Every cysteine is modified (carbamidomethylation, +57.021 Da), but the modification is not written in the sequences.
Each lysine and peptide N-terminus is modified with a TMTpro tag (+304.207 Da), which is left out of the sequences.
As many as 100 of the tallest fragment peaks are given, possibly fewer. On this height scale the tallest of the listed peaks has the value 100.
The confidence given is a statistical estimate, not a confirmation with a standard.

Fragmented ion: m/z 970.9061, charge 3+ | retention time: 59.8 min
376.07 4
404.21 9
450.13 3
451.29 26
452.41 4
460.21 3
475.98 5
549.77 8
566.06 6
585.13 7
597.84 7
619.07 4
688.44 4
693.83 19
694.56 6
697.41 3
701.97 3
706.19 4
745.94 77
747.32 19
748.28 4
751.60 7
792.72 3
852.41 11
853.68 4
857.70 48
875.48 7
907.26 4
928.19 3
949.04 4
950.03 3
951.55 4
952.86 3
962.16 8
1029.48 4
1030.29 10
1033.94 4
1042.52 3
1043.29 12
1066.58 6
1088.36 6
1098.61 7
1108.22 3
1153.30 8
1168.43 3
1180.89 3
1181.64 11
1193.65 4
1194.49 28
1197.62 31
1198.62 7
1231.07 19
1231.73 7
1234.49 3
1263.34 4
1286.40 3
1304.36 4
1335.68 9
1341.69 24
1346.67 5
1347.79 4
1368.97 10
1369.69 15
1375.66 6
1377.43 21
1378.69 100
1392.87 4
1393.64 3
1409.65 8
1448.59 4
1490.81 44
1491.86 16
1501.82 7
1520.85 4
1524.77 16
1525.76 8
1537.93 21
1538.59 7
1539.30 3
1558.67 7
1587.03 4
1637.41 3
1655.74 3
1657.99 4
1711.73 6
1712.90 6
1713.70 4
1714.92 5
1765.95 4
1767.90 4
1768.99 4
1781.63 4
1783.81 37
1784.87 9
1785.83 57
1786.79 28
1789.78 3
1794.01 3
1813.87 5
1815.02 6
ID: KDVFVPDDKQEFVK
Match probability: 99%
Other candidates: none
Modifications: only the fixed ones
Molecular formula: C110[13C]28H220N22[15N]8O36
Matched intensity: 26%
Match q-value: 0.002
Organism: Homo sapiens
Labelled peaks: y9++ at 857.70, b5+ at 1197.62, y1+ at 451.29, y6++ at 693.83, b13++ at 1231.07, b8+ at 1524.77, y6-NH3+ at 1369.69, b10++ at 1043.29, b12++ at 1181.64, b2+ at 852.41, y12++ at 1030.29, b7+ at 1409.65, b8+ isotope at 1525.76, b4+ at 1098.61, b5+ isotope at 1198.62, y7++ at 751.60, y7+ at 1501.82, b3+ at 951.55, y1+ isotope at 452.41, y3+ at 697.41

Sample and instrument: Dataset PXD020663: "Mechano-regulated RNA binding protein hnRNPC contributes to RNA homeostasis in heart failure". Species: Homo sapiens. The study asks how extracellular matrix remodelling in heart failure changes the RNA-binding protein hnRNPC, its localisation to the sarcomeric Z-disk, and alternative splicing. The proteomics part uses hnRNPC immunoprecipitation and TMT-labelled quantitative proteomics. enzyme=trypsin. Mass spectrometer: Orbitrap Fusion Lumos. Fragmentation method: CID. Fragment tolerance: 0.5 m/z.